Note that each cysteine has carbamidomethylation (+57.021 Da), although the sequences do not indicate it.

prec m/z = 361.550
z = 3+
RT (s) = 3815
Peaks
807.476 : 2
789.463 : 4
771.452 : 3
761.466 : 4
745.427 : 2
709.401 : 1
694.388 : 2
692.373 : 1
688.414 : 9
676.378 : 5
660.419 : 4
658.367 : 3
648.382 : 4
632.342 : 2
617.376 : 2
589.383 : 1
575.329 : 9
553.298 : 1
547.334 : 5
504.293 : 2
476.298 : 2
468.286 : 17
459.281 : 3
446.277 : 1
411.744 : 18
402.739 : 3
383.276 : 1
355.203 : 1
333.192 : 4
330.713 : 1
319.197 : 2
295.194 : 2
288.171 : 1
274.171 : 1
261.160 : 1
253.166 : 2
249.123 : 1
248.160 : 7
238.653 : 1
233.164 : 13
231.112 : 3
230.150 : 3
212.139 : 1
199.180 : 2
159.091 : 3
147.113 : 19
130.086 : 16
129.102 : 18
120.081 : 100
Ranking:
- FLLRSFATK (prob. 99%)
PTMs: none; Elemental formula: C52H83N13O12; Monoisotopic mass: 1081.6284 Da; Explained intensity: 74%; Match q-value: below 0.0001; Protein match: Transcription initiation factor TFIID subunit 5 (LOC113506436, A0A7E5WY38); Location: 619-627; Species: Trichoplusia ni; Measured neutral mass: 1081.628 Da; Stretches of unproven order: none
Labelled peaks: y1 147.113 | y2 248.160 | y3 319.197 | y5 553.298 | y6 709.401 | y6++ 355.203 | y7++ 411.744 | y8++ 468.286 | b2 261.160 | b5 617.376 | y1-H2O 129.102 | y1-NH3 130.086 | y2-H2O 230.150 | y6-NH3 692.373 | y7-H2O++ 402.739 | y8-H2O++ 459.281 | a2 233.164 | a5 589.383 | internal LLR 383.276 | internal LRSF 504.293 | imm. F 120.081

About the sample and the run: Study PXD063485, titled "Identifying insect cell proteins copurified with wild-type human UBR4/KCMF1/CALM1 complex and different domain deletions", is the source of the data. The sample was prepared from Trichoplusia ni. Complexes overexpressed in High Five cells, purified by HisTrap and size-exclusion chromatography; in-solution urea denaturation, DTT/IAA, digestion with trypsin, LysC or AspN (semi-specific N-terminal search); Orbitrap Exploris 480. Conditions of this sample: strain: High Five cells; material: purified recombinant human UBR4/KCMF1/CALM1 complex with copurified insect proteins; extract: HisTrap affinity and size-exclusion purification. Digested with trypsin. The instrument in this experiment was Orbitrap Exploris 480; ions were fragmented by HCD.